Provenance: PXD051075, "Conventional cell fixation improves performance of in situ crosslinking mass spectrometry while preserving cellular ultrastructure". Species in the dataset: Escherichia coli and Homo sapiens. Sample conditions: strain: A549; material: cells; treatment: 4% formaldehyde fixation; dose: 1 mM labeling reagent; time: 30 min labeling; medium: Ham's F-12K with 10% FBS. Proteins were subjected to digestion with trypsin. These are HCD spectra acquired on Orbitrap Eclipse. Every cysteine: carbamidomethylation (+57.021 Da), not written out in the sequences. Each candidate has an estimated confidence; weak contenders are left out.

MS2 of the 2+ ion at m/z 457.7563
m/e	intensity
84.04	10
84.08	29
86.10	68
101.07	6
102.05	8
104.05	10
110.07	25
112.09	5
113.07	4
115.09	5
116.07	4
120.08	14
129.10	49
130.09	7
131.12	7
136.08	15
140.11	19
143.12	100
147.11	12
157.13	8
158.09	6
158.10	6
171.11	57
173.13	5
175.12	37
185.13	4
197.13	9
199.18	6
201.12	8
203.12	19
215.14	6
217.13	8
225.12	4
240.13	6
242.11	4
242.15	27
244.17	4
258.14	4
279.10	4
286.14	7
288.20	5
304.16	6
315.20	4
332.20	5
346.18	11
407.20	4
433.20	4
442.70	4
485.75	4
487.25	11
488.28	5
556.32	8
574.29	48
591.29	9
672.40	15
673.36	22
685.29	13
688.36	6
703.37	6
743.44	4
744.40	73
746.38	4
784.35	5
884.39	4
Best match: IQGQK[+56.0262]ER
Match confidence: 45%
Other contenders: AVAVDLGNR (prob. 25%)
Observed mass: 913.498 Da
Annotated peaks (top candidate):
175.12  y1
304.16  y2
488.28  y3
673.36  y5
242.15  b2
158.09  y1-NH3
225.12  b2-NH3
84.04  Imm-E-H2O
86.10  Imm-L/I
101.07  Imm-Q
102.05  Imm-E
112.09  Imm-R-NH3